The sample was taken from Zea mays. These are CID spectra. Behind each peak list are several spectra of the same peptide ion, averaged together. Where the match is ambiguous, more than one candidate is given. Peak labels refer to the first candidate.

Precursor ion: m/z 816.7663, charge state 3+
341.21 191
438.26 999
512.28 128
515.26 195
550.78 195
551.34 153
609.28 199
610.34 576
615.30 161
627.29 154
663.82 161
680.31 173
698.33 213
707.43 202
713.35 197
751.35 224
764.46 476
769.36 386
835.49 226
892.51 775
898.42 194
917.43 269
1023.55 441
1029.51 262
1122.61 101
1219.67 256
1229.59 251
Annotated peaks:
341.21,y3
438.26,y4
512.28,y11^2+
551.34,y5
609.28,b6-H2O
610.34,y13^2+
627.29,b6
680.31,b7-H2O
698.33,b7
707.43,y7
751.35,b8-H2O
764.46,y8
769.36,b8
835.49,y9
892.51,y10
898.42,b9-H2O
1023.55,y11
1029.51,b10
1122.61,y12
1219.67,y13
1229.59,b12
Rank 1: EGPETIAAFIAEPVMGAGGVIPPPK
Reliability: firm, 99%
Modifications: none; Molecular formula: C112H178N26O33S; Backbone bonds with an ion: 14 of 24